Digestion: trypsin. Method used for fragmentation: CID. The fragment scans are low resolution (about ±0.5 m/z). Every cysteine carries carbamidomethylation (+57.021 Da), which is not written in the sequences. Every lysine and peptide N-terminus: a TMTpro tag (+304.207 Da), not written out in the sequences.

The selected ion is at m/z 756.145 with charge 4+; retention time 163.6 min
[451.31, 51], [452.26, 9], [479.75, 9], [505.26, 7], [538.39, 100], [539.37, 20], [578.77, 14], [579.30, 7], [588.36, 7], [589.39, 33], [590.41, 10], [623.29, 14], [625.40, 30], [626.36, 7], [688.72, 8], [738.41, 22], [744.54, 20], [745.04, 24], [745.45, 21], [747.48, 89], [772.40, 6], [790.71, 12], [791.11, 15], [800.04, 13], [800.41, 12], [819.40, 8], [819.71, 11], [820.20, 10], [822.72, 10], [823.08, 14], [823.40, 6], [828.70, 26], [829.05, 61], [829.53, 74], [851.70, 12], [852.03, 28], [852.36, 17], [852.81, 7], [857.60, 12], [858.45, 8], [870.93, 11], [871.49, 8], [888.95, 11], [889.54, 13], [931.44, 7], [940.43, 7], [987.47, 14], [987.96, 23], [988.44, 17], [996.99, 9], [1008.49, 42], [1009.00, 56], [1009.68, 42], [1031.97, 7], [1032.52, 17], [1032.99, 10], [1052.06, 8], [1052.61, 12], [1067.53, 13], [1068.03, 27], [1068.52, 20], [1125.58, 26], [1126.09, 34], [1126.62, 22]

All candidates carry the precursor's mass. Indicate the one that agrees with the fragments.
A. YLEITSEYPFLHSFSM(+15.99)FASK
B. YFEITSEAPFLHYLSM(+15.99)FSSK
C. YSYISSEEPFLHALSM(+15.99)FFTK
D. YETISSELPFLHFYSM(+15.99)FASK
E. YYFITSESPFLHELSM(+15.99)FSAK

B

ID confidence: very high, 99%
Ion assignments: 451.31 (y1); 538.39 (y2); 625.40 (y3); 772.40 (y4); 888.95 (y12²⁺); 1032.52 (y15²⁺); 688.72 (y15³⁺); 852.36 (y19³⁺); 744.54 (b3); 857.60 (b4); 745.45 (b10²⁺); 870.93 (b12²⁺); 1009.00 (b14²⁺); 1052.06 (b15²⁺); 1125.58 (b16²⁺); 940.43 (b5-H2O); 452.26 (y1+i); 539.37 (y2+i); 626.36 (y3+i); 858.45 (b4+i)